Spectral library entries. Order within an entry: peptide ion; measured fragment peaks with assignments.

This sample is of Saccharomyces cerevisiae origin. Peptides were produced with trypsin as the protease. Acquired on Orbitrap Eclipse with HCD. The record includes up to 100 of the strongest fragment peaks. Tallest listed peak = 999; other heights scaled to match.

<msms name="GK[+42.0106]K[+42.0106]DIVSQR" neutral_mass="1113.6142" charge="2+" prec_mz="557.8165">
<mz_array>110.071 120.081 126.091 129.102 136.076 141.102 143.118 158.093 171.149 173.129 175.119 181.568 183.113 187.108 187.144 188.139 199.109 199.145 200.140 201.087 201.124 211.109 214.155 215.140 223.156 228.135 229.119 232.141 240.135 245.161 246.125 247.108 251.151 255.109 258.145 262.119 262.152 272.173 284.010 286.141 303.178 311.173 314.172 315.042 340.126 341.219 345.141 358.136 359.157 359.230 361.220 369.214 371.230 373.184 390.211 394.691 398.241 399.225 400.221 434.721 444.253 454.981 456.247 460.253 462.266 484.242 489.279 498.295 500.284 513.268 529.304 529.807 536.919 540.296 551.964 552.298 552.630 595.322 602.364 626.350 655.367 658.356 660.298 681.881 690.886 707.350 717.391 717.464 727.377 758.385 765.363 788.375 798.411 836.390 852.387 853.395 869.345 870.477 886.445 887.497</mz_array>
<intensity_array>65 46 977 30 29 24 51 20 54 34 206 120 57 26 64 30 21 24 131 30 45 55 26 41 48 343 26 63 25 136 26 44 35 21 35 23 31 31 51 82 45 27 42 36 22 43 26 52 22 55 21 22 30 43 369 42 179 33 33 22 64 25 37 24 22 24 336 28 32 73 40 53 20 44 87 100 33 41 337 23 57 42 24 22 117 35 856 24 46 73 42 78 20 22 26 26 32 33 90 999</intensity_array>
<assignment>"" "" "imm K(ac)-NH3" "" "" "" "imm K(ac)" "y1-NH3" "" "" "y1" "" "" "internal VS" "" "" "" "" "a2" "" "internal DI-CO" "b2-NH3" "" "" "" "b2" "internal DI" "" "" "" "" "" "" "" "internal K[+42.0106]D-CO" "" "" "" "" "internal K[+42.0106]D" "y2" "" "" "" "" "internal K[+42.0106]K[+42.0106]" "" "" "" "" "" "" "" "y3-NH3" "y3" "" "b3" "internal K[+42.0106]DI" "" "" "y7++" "" "internal K[+42.0106]K[+42.0106]D" "" "" "" "y4" "internal K[+42.0106]DIV" "" "b4" "y8++" "y8++ iso1" "" "" "" "" "" "" "y5" "b5" "" "" "" "" "" "" "y6" "" "" "" "" "" "" "" "" "" "" "y7-NH3" "" "y7"</assignment>
</msms>
Confidence: very likely, 90%

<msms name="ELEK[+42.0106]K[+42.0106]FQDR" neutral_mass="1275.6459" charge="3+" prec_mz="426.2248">
<mz_array>115.087 116.071 120.081 126.092 128.082 129.066 129.102 136.076 141.066 143.118 146.060 158.093 162.055 165.103 169.134 173.072 174.056 175.087 175.120 177.103 181.560 181.571 185.165 188.140 189.066 189.124 190.050 197.129 199.051 201.124 213.161 215.140 225.124 228.135 240.135 243.134 254.151 255.146 259.141 269.108 273.120 274.189 276.168 282.146 288.205 290.147 290.187 299.173 300.157 304.095 308.172 312.179 317.183 318.183 320.681 323.680 324.181 338.184 341.219 354.167 368.194 371.197 377.223 383.169 384.152 389.252 400.194 401.179 413.241 418.206 420.875 421.204 452.252 465.965 470.262 484.289 489.279 504.280 506.263 508.289 509.292 523.290 524.274 530.238 541.300 548.249 551.320 565.275 569.318 636.348 640.355 646.349 647.353 661.319 718.354 721.413 725.432 735.381 753.434 905.486</mz_array>
<intensity_array>21 31 528 999 23 75 35 54 23 47 22 99 47 30 30 18 34 21 490 43 40 59 42 117 26 24 40 302 24 30 20 176 68 18 21 29 30 24 37 26 36 22 74 136 24 204 79 91 99 23 18 36 28 20 18 52 56 26 38 52 23 36 25 28 37 79 32 260 20 450 19 40 52 23 28 50 42 199 20 33 71 25 103 61 28 107 26 609 21 20 70 41 51 23 48 18 286 164 34 25</intensity_array>
<assignment>"" "" "imm F" "imm K(ac)-NH3" "" "" "" "" "" "imm K(ac)" "" "y1-NH3" "" "" "" "" "" "" "y1" "" "" "" "" "" "" "" "" "" "" "" "" "a2" "b2-H2O" "" "" "b2" "" "" "" "" "y2-NH3" "" "" "internal EK[+42.0106]-H2O" "" "y2" "internal K[+42.0106]F-CO" "" "internal EK[+42.0106]" "" "" "" "" "internal K[+42.0106]F" "" "" "" "" "internal K[+42.0106]K[+42.0106]" "b3-H2O" "y5++" "" "" "" "" "" "y3-H2O" "y3-NH3" "internal LEK[+42.0106]" "y3" "" "" "internal EK[+42.0106]K[+42.0106]-H2O" "" "internal EK[+42.0106]K[+42.0106]" "" "" "" "" "" "" "" "b4-H2O" "" "" "y4-NH3" "" "y4" "" "" "" "" "" "" "y5-NH3" "" "" "y5" "" "y6"</assignment>
</msms>
Confidence: very likely, 90%